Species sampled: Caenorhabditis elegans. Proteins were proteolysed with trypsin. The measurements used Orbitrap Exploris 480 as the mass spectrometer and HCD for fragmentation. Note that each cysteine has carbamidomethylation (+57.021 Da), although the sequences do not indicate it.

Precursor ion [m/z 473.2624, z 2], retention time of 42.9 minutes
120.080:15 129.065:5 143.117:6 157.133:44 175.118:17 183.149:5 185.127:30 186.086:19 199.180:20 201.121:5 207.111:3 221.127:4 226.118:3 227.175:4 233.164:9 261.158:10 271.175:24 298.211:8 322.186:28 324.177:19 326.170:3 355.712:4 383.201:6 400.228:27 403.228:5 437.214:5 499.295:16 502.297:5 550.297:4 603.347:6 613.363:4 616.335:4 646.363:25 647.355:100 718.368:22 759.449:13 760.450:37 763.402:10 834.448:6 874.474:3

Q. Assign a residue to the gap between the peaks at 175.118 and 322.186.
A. The separation is 147.068, consistent with phenylalanine (F) at residue mass 147.068.

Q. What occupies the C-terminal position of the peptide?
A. R (arginine).

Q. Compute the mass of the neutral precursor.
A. The calculation (m/z − 1.00728) × 2 returns 944.510 Da.

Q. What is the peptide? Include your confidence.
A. AGGLPLDFR - confident

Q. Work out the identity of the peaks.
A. 175.12 y1, 322.19 y2, 437.21 y3, 550.30 y4, 647.36 y5, 324.18 y5(2+), 874.47 y8, 129.07 b2, 186.09 b3, 400.23 y7-H2O(2+), 326.17 internal PLD, 120.08 immonium F